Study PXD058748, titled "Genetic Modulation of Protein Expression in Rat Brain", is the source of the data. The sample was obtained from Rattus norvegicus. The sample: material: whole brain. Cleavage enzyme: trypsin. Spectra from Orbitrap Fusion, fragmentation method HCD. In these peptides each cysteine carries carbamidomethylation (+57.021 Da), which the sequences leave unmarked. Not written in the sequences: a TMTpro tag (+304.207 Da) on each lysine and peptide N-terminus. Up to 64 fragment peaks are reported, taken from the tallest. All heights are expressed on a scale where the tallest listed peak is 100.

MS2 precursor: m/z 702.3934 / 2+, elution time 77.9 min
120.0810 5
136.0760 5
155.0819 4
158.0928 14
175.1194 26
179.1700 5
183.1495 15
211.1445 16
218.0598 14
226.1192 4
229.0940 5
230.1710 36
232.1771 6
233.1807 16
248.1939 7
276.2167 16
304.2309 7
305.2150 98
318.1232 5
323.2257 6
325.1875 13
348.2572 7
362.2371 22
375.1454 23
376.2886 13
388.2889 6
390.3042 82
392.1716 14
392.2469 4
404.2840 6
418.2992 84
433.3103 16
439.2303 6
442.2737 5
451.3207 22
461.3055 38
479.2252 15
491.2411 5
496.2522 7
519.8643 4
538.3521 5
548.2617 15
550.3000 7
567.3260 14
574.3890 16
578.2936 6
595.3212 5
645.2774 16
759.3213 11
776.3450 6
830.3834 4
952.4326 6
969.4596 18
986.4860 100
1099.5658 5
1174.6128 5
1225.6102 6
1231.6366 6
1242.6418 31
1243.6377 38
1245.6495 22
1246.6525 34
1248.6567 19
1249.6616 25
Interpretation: IPLNNGVGCR
Reliability: 99%
Calculated monoisotopic mass: 1402.7676 Da
Error: +3.3 ppm
Share of listed intensity explained: 49%
Measured neutral mass: 1402.772 Da
Stretches of unproven order: P2-L3, G8-C9
Assignments: 158.0928 (y1-NH3) | 175.1194 (y1) | 305.2150 (intact tag) | 318.1232 (y2-NH3) | 325.1875 (int. PLN) | 375.1454 (y3-NH3) | 390.3042 (a1) | 392.1716 (y3) | 418.2992 (b1) | 439.2303 (int. PLNN) | 491.2411 (y4) | 496.2522 (int. PLNNG) | 548.2617 (y5) | 595.3212 (int. PLNNGV) | 645.2774 (y6-NH3) | 759.3213 (y7-NH3) | 776.3450 (y7) | 969.4596 (y9-NH3) | 986.4860 (y9)